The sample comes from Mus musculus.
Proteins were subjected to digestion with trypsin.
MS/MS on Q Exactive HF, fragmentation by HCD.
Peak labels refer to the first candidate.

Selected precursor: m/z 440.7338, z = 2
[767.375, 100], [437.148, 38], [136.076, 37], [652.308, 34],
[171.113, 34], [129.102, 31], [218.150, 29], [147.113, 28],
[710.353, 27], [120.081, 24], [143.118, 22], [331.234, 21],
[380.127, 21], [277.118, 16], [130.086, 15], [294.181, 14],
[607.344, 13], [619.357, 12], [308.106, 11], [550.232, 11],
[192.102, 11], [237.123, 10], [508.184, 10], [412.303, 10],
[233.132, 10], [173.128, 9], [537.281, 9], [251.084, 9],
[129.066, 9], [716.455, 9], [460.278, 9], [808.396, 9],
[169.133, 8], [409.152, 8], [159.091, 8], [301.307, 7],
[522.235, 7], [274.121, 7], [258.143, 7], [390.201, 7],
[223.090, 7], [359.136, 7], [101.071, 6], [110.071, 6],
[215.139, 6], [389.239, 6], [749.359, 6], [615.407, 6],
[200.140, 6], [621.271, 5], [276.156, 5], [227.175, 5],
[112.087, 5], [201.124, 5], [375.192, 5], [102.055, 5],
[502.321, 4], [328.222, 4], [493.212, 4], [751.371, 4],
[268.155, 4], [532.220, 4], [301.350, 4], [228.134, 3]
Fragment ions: 102.055 (imm(E)), 120.081 (imm(F)), 129.102 (y1-H2O), 130.086 (y1-NH3), 143.118 (a2), 147.113 (y1), 171.113 (b2), 200.140 (y2-H2O), 201.124 (y2-NH3), 218.150 (y2), 223.090 (CF-CO internal), 251.084 (CF internal), 274.121 (b3), 277.118 (FE internal), 308.106 (GCF internal), 331.234 (y3), 380.127 (CFE internal), 390.201 (FEI internal), 437.148 (GCFE internal), 460.278 (y4), 493.212 (CFEI internal), 522.235 (a5), 532.220 (b5-H2O), 550.232 (b5), 607.344 (y5), 710.353 (y6), 749.359 (y7-H2O), 767.375 (y7)
Peptide: LGCFEIAK, secure
Modified residues: none
Theoretical neutral mass: 879.4524 Da
Matched intensity: 62%
Bond coverage: 7 of 7
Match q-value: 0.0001
Source protein: Protein O-GlcNAcase (Oga, Q9EQQ9)
Order not shown by the fragments: none
Likely interfering peptide: AGVDGWFK (2+), giving 129.066 (b2), 228.134 (b3), 294.181 (y2), 537.281 (y4), 652.308 (y5), 808.396 (y7)